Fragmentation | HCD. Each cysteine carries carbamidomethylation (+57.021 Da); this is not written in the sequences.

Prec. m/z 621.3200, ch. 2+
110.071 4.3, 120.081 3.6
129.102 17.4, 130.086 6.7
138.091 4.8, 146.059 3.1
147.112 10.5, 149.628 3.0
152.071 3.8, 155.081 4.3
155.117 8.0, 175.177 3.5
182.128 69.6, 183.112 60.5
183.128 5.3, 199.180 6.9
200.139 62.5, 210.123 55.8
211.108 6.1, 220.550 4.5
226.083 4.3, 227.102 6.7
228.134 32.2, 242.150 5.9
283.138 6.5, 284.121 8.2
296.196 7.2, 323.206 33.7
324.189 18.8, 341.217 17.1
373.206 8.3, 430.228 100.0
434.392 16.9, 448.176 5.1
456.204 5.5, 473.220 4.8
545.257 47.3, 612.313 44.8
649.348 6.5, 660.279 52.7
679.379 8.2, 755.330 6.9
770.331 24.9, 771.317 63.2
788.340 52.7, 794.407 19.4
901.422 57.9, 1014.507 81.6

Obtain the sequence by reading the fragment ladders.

The uncharged mass of the precursor at m/z 621.3200 (2+) is 1240.625 Da.

y series, C-terminal end first, starting from the mass of water plus a proton (19.018):
y1 147.112: +128.094 = K
y3 373.206: +226.094 = a mass that would fit E + P
y4 430.228: +57.022 = G
y5 545.257: +115.029 = D
y6 660.279: +115.022 = D
y7 788.340: +128.061 = Q
y8 901.422: +113.082 = L/I
y9 1014.507: +113.085 = L/I
Mass difference, last y ion to MH+: 227.13 = a mass that would fit A + R, or L/I + N, or Q + V

The b-ion series, read from the N-terminus, with a start of 1.007 (one proton):
b2 228.134: +227.127 = a mass that would fit A + R, or L/I + N, or Q + V
b3 341.217: +113.083 = L/I

These singly charged ions give only part of the sequence: [gap 227.127]LLQDDG[gap 226.094]K. L stands for leucine or isoleucine, which have the same mass.

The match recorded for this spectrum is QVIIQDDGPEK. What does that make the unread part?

227.127 = QV (calculated 227.127)
226.094 = PE (calculated 226.095)
Calculated mass 1240.630 Da; observed 1240.625 Da.

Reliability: 99%
Ion assignments: 129.102 y1-H2O+ | 130.086 y1-NH3+ | 147.112 y1+ | 155.081 int GP | 200.139 a2+ | 210.123 b2-H2O+ | 211.108 b2-NH3+ | 227.102 int PE | 228.134 b2+ | 242.150 int IQ | 284.121 int GPE | 323.206 b3-H2O+ | 324.189 b3-NH3+ | 341.217 b3+ | 373.206 y3+ | 430.228 y4+ | 545.257 y5+ | 612.313 precursor-H2O++ | 660.279 y6+ | 679.379 b6-H2O+ | 770.331 y7-H2O+ | 771.317 y7-NH3+ | 788.340 y7+ | 794.407 b7-H2O+ | 901.422 y8+ | 1014.507 y9+